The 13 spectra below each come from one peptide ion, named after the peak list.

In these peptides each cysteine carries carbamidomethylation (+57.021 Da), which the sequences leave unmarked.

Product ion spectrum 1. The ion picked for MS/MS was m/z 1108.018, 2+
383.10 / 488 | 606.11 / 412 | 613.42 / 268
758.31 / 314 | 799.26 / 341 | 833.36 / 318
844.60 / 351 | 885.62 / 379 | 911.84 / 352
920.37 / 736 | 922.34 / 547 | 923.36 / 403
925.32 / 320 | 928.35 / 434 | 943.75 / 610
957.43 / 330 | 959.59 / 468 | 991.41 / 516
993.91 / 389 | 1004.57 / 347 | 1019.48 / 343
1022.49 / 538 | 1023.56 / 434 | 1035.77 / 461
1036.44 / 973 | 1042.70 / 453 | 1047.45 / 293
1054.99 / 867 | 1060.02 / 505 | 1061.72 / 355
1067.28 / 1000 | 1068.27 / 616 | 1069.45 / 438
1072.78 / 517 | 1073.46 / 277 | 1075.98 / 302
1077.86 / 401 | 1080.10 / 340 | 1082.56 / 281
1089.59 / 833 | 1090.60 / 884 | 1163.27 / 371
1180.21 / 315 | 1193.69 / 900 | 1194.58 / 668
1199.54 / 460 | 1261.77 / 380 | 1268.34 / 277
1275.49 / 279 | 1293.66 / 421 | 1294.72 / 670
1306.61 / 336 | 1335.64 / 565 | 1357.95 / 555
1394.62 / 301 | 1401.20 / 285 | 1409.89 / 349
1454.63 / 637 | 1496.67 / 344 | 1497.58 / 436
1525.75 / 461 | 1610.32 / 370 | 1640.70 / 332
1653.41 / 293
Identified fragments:
y8 922.34
y9 1035.77
y11 1193.69
y12 1306.61
b9 1022.49
b12 1293.66
b9-H2O 1004.57
b12-H2O 1275.49
y8 13C 923.36
b9 13C 1023.56
y11 13C 1194.58
Possible peptides: {"VFEGEEAM[+15.9949]LSALSDNPQSFK": "90%"}
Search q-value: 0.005
Source protein: dihydroxy-acid dehydratase (KP509_23G020100, A0A8T2RYC4)

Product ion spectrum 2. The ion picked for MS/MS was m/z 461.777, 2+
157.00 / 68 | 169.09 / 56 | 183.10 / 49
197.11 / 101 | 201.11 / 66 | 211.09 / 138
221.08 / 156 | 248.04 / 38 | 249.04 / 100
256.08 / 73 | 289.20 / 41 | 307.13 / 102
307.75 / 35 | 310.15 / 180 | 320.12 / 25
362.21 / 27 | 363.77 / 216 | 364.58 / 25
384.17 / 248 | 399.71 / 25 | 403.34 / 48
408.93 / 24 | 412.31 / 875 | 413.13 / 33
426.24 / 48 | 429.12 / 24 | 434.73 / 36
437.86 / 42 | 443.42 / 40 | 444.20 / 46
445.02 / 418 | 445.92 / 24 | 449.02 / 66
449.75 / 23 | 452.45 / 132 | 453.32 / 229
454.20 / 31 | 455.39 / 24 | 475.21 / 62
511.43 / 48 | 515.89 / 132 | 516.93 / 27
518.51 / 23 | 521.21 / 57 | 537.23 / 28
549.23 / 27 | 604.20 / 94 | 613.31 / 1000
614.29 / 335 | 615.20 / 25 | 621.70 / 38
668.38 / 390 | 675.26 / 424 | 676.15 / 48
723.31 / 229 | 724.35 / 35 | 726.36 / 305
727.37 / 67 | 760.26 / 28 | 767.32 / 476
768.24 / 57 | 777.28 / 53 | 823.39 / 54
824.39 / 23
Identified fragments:
y2 289.20
y5 613.31
y5++ 307.13
y6 726.36
y6++ 363.77
y7 823.39
y7++ 412.31
b2 197.11
b3 310.15
b5 521.21
y3-H2O 384.17
a2 169.09
y5 13C 614.29
y6 13C 727.37
y7 13C 824.39
Possible peptides: {"VPLPNINR": "99%"}
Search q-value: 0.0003
Source protein: Uncharacterized protein (KP509_36G002700, A0A8T2Q9U9)

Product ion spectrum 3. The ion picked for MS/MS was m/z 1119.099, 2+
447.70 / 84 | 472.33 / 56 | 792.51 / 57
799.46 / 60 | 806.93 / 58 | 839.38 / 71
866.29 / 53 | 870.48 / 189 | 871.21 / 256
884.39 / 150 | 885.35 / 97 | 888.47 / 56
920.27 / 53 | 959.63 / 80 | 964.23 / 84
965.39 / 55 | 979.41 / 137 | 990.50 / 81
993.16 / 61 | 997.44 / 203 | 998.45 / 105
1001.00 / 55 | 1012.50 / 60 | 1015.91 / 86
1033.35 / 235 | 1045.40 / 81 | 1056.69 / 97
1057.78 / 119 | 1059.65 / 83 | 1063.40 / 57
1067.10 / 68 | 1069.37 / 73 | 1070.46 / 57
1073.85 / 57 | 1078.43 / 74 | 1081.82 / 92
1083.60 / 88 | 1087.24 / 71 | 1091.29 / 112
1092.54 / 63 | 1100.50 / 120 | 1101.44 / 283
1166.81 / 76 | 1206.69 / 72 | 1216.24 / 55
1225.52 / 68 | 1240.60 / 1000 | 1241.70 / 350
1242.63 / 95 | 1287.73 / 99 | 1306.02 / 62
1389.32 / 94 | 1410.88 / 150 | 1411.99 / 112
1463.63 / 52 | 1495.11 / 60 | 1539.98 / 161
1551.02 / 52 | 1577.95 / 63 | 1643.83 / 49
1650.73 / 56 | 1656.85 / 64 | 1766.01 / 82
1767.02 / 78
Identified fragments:
y4 472.33
y8 888.47
y9 959.63
y12 1240.60
y14 1410.88
b9 884.39
b10 997.44
b17 1650.73
b18 1766.01
y8-H2O 870.48
b9-H2O 866.29
b10-H2O 979.41
a8 799.46
b9 13C 885.35
b10 13C 998.45
y12 13C 1241.70
y14 13C 1411.99
Possible peptides: {"ILDEGGLEGIPALATSLDPEVK": "90%"}
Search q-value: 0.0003
Source protein: Aminoacyl-transfer RNA synthetases class-II family profile domain-containing protein (KP509_10G034400, A0A8T2TWD5)

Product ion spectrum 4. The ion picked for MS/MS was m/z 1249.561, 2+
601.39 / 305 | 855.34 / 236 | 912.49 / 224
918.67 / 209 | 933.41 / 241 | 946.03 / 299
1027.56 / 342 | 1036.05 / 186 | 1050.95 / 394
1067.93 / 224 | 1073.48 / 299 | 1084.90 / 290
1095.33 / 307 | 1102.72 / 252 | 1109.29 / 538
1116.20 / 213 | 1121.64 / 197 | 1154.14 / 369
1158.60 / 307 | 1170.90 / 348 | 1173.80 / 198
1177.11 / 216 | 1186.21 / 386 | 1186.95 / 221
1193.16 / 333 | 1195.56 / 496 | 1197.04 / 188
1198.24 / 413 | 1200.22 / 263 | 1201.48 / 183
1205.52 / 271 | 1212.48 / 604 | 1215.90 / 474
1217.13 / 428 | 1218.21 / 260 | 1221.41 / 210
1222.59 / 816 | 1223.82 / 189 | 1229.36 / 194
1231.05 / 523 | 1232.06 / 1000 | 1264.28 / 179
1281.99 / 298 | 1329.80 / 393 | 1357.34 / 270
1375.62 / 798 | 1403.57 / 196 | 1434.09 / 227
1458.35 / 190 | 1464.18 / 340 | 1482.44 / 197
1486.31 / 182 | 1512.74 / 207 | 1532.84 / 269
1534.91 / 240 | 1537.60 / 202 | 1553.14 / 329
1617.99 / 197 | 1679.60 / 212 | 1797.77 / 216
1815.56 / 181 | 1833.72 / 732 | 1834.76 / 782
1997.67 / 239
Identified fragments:
y9 855.34
y10 912.49
y11 1027.56
y13 1212.48
y14 1375.62
y18 1833.72
y23++ 1193.16
b18-NH3 1797.77
y18 13C 1834.76
Possible peptides: {"LGIAM[+15.9949]YPDFVYNADGGGGYGTSEK": "90%"}
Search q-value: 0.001
Source protein: Uncharacterized protein (KP509_12G021000, A0A8T2TH97)

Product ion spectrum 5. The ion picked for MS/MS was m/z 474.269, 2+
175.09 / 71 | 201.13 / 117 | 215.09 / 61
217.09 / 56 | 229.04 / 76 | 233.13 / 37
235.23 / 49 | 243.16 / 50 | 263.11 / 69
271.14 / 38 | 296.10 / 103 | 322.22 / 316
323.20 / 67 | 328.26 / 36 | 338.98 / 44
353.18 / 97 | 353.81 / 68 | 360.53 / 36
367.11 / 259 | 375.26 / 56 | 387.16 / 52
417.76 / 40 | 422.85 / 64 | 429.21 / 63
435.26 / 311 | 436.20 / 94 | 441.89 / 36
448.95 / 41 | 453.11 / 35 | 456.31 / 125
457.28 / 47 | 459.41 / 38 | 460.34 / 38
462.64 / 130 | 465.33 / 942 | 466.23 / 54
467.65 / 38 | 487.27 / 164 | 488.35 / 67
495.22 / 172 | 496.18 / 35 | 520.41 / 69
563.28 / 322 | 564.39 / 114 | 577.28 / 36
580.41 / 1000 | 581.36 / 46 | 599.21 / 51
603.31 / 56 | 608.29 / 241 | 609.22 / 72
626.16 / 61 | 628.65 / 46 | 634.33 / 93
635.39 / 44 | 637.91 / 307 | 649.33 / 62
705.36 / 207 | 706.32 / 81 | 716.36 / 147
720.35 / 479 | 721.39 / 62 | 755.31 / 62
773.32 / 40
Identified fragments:
y1 175.09
y2 322.22
y3 435.26
y4 563.28
y5 634.33
y6 705.36
y6++ 353.18
b2 243.16
b7 773.32
b3-H2O 296.10
b4-H2O 367.11
b5-H2O 495.22
b6-H2O 608.29
b7-H2O 755.31
a2 215.09
precursor-H2O++ 465.33
y3 13C 436.20
y4 13C 564.39
y5 13C 635.39
y6 13C 706.32
Possible peptides: {"EIAAQIFR": "99%"}
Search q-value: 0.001
Source protein: 6-phosphogluconate dehydrogenase, decarboxylating (KP509_10G059500, A0A8T2TWB1)

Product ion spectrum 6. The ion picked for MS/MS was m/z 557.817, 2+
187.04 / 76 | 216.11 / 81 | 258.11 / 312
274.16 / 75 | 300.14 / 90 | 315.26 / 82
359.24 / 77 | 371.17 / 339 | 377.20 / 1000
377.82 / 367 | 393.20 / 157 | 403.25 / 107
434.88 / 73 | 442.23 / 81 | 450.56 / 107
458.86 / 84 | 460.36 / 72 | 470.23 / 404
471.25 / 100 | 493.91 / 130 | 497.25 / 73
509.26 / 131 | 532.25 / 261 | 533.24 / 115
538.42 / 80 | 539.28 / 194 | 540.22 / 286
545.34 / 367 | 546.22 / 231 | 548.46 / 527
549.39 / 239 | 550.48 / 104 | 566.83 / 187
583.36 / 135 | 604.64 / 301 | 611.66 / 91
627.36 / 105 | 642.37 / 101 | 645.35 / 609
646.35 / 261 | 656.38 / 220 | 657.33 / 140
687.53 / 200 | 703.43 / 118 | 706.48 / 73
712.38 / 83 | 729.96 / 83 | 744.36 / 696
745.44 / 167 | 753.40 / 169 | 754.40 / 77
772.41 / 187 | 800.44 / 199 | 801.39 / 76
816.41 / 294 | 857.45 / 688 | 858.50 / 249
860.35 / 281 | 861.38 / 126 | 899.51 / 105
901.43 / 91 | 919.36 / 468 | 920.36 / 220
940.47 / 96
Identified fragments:
y2 274.16
y3 403.25
y4 532.25
y5 645.35
y6 744.36
y7 857.45
b2 258.11
b3 371.17
b4 470.23
b5 583.36
b6 712.38
b8 940.47
a4 442.23
precursor-H2O++ 548.46
b4 13C 471.25
y4 13C 533.24
y5 13C 646.35
y6 13C 745.44
y7 13C 858.50
Possible peptides: {"AWLVIEEVR": "99%"}
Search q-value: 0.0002
Source protein: Thioredoxin domain-containing protein (KP509_14G067600, A0A8T2TB02)

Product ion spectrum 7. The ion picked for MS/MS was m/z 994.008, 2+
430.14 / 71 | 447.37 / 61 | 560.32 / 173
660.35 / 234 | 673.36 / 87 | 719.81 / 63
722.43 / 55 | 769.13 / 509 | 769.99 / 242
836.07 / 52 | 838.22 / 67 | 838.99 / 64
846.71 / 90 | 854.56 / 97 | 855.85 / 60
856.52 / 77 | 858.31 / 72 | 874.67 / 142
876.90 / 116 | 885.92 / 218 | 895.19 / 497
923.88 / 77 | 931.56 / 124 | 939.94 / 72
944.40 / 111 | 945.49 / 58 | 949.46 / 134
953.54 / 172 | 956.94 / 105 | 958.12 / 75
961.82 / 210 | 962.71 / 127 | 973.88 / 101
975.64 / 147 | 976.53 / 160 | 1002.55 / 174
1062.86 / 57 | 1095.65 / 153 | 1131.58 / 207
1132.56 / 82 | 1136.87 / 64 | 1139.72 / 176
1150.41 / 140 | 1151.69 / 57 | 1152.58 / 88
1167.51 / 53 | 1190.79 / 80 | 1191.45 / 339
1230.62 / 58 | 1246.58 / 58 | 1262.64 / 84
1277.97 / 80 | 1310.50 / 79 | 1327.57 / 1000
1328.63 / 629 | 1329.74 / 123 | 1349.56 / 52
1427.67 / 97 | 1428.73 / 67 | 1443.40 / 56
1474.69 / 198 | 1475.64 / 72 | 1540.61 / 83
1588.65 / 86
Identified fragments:
y4 447.37
y5 560.32
y6 673.36
y8 931.56
y9 1002.55
y10 1131.58
y11 1230.62
y12 1327.57
y13 1474.69
y14 1588.65
y16++ 895.19
y17++ 944.40
b6 660.35
b8 856.52
b13 1427.67
y4-NH3 430.14
y16-H2O++ 885.92
b11-H2O 1167.51
y10 13C 1132.56
y12 13C 1328.63
b13 13C 1428.73
y13 13C 1475.64
Possible peptides: {"VVLSNM[+15.9949]PVEAEEIIGNEK": "99%"}
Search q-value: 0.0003
Source protein: Aminopeptidase (KP509_09G084800, A0A8T2U8N0)

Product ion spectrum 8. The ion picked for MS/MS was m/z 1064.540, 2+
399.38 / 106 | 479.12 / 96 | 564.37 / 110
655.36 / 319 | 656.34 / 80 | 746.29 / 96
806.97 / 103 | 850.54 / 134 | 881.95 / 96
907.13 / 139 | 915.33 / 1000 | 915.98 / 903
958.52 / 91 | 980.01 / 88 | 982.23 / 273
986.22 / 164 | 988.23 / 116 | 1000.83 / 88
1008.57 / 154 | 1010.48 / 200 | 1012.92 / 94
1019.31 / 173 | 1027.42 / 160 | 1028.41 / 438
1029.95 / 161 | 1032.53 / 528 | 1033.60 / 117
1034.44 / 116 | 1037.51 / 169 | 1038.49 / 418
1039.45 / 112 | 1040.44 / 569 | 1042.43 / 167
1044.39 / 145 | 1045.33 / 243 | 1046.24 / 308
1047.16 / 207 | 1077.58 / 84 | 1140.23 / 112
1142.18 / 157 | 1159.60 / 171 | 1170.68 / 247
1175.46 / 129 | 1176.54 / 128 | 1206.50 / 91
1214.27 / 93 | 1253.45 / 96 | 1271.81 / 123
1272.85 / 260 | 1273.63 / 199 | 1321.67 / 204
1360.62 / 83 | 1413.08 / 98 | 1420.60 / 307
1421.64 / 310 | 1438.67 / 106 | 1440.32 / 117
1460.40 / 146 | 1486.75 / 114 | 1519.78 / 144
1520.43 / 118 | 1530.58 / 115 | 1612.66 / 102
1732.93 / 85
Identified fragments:
y6 655.36
y9 958.52
y11 1206.50
y12 1321.67
y13 1420.60
y14 1519.78
y17 1732.93
y18++ 915.33
b12 1170.68
b13 1271.81
y10-NH3 1042.43
y6 13C 656.34
y13 13C 1421.64
Possible peptides: {"GLQPGGVVVDM[+15.9949]TTSDPALAQR": "90%"}
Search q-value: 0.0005
Source protein: Uncharacterized protein (KP509_31G035600, A0A8T2QX15)

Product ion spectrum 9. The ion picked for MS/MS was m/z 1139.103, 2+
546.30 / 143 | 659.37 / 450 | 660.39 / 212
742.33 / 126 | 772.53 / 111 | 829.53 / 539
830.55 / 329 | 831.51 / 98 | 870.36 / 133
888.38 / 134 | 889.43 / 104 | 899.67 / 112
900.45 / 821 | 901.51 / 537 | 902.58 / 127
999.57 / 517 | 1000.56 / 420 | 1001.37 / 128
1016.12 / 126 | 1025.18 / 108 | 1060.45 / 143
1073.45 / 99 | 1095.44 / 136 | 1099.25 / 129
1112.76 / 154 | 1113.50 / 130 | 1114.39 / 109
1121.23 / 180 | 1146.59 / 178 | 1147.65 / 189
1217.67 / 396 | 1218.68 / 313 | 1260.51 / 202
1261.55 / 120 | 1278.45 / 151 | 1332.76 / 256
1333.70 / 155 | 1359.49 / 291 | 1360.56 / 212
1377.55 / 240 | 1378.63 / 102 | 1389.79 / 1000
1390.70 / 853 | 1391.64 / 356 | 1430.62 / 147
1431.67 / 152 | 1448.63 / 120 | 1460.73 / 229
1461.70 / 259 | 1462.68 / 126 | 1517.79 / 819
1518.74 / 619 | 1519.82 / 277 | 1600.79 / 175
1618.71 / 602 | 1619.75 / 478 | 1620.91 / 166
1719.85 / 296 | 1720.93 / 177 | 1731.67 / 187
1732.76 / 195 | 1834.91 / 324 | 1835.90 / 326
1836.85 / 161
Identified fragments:
y5 546.30
y6 659.37
y7 772.53
y8 829.53
y9 900.45
y10 999.57
y11 1146.59
y12 1217.67
y13 1332.76
y14 1389.79
y15 1460.73
y16 1517.79
y18 1719.85
y19 1834.91
y21++ 1025.18
b9 888.38
b11 1060.45
b13 1278.45
b14 1377.55
b15 1448.63
y21-H2O++ 1016.12
b7-H2O 742.33
b9-H2O 870.36
b12-H2O 1113.50
b13-H2O 1260.51
b15-H2O 1430.62
y17-H2O or b17-H2O 1600.79
b17 or y17 1618.71
y6 13C 660.39
y8 13C 830.55
y9 13C 901.51
y10 13C 1000.56
b12-H2O 13C 1114.39
y12 13C 1218.68
b13-H2O 13C 1261.55
y13 13C 1333.70
b14 13C 1378.63
y14 13C 1390.70
y15 13C 1461.70
y16 13C 1518.74
y18 13C 1720.93
y19 13C 1835.90
Possible peptides: {"VETIDTTGAGDAFVAGILSQLAK": "99%"}
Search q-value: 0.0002
Source protein: fructokinase (KP509_06G039100, A0A8T2ULY2)

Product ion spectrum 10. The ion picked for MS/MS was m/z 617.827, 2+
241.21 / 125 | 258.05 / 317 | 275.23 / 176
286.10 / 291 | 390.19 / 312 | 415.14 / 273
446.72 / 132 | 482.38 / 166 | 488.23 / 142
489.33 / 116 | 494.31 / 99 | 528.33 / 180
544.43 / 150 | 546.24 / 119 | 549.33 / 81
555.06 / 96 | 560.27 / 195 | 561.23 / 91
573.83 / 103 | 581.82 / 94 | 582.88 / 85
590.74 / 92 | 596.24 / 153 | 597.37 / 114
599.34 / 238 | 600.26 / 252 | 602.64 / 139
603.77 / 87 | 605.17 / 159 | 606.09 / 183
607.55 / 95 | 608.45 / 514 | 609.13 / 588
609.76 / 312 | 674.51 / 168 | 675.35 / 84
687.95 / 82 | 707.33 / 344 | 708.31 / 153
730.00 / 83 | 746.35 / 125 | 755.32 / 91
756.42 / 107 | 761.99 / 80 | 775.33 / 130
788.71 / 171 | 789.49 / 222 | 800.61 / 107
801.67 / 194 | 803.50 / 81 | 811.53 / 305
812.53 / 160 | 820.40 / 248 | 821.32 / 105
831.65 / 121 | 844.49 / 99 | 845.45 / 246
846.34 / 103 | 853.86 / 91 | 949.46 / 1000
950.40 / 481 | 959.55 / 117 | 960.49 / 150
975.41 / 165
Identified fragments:
y2 275.23
y3 390.19
y5 560.27
y6 707.33
y7 820.40
y8 949.46
b2 286.10
b3 415.14
b4 528.33
b6 746.35
b7 845.45
b8 960.49
a2 258.05
precursor-H2O++ 609.13
precursor-NH3++ 609.76
y5 13C 561.23
y6 13C 708.31
y7 13C 821.32
b7 13C 846.34
y8 13C 950.40
Possible peptides: {"WVELFAVDQK": "99%"}
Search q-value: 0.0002
Source protein: Plant heme peroxidase family profile domain-containing protein (KP509_38G029000, A0A8T2Q3F7)

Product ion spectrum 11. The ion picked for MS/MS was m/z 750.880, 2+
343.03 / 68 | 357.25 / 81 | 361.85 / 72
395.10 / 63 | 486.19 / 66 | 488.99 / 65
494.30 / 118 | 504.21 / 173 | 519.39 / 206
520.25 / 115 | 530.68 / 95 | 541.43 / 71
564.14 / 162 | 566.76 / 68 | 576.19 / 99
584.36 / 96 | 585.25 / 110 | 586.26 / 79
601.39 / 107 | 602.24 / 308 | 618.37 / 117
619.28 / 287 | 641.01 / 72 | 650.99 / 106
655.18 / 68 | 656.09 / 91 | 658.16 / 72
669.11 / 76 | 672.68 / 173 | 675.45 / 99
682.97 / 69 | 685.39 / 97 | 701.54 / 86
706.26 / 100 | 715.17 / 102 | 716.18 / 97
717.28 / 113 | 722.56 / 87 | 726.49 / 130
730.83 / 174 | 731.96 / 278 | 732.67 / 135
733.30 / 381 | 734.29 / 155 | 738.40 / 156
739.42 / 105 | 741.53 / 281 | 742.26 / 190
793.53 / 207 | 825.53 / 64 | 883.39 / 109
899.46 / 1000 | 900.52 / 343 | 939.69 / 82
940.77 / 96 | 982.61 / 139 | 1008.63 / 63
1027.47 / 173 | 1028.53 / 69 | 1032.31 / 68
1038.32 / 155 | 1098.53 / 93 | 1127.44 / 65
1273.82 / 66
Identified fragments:
y4 519.39
y5 618.37
y8 899.46
y9 1027.47
y10 1098.53
b6 602.24
b9 883.39
b10 982.61
y5-NH3 601.39
y12-H2O++ 641.01
b6-H2O 584.36
b6-NH3 585.25
y8 13C 900.52
y9 13C 1028.53
Possible peptides: {"SDLSAQPALVENEK": "90%"}
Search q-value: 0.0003
Source protein: PCI domain-containing protein (KP509_29G058600, A0A8T2R899)

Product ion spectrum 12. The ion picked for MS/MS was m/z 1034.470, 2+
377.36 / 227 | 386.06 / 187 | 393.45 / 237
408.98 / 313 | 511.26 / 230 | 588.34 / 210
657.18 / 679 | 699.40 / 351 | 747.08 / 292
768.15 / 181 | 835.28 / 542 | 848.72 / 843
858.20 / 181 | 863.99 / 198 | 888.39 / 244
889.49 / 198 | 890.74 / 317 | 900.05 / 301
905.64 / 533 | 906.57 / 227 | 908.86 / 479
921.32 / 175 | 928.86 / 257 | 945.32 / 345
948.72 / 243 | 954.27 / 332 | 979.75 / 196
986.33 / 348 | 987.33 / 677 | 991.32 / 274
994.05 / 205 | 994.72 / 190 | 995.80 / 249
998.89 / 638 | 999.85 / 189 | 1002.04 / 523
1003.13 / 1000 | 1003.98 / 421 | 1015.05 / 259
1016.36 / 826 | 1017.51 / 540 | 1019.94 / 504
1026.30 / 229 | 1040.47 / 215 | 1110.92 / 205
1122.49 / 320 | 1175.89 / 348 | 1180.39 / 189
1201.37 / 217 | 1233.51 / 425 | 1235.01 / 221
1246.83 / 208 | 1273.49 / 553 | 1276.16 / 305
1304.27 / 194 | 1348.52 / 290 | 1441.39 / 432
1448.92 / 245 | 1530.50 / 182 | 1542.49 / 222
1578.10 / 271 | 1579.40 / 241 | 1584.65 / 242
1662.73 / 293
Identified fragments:
y7 835.28
b11 1233.51
b14 1530.50
y10-H2O 1180.39
Possible peptides: {"KVEEALEAM[+15.9949]SEPEAMEMK": "90%"}
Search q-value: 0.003
Source protein: glycine--tRNA ligase (KP509_20G009400, A0A8T2SFW8)

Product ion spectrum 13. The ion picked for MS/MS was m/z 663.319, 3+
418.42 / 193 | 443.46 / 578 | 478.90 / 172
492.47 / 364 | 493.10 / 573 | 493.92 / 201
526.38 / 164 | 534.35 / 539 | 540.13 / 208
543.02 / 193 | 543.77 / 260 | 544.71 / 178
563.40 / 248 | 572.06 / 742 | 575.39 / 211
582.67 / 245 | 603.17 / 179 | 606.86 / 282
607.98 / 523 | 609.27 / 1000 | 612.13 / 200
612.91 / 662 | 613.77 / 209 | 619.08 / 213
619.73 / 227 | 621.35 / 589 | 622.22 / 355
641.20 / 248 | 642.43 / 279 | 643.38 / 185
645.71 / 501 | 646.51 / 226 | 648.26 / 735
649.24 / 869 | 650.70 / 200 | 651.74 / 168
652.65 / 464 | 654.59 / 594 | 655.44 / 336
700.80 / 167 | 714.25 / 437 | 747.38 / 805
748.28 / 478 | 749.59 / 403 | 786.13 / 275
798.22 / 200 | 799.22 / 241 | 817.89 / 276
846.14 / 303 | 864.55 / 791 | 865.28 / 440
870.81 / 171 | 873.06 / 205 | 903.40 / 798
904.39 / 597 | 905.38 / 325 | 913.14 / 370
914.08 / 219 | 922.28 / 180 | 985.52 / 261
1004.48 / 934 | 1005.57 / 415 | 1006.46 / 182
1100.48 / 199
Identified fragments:
y6 648.26
y7 747.38
y9 903.40
y10 1004.48
y14++ 714.25
y15++ 749.59
y16++ 799.22
y17++ 864.55
y18++ 913.14
y18+++ 609.27
b6 619.08
b9++ 493.10
b11++ 572.06
b12++ 621.35
b15++ 786.13
y7 13C 748.28
y10 13C 1005.57
Possible peptides: {"YPMVAGHEVTGVVDDVGDK": "99%"}
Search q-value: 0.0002
Source protein: Enoyl reductase (ER) domain-containing protein (KP509_25G051400, A0A8T2RQ47)

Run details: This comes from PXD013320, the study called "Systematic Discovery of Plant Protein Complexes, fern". Material from Ceratopteris richardii was analysed. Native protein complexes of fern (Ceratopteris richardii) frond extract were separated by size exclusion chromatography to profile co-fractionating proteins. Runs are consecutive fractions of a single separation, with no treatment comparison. Proteolysis was carried out with trypsin. The data come from Orbitrap Fusion. Expect fragment mass errors of up to 0.5 m/z.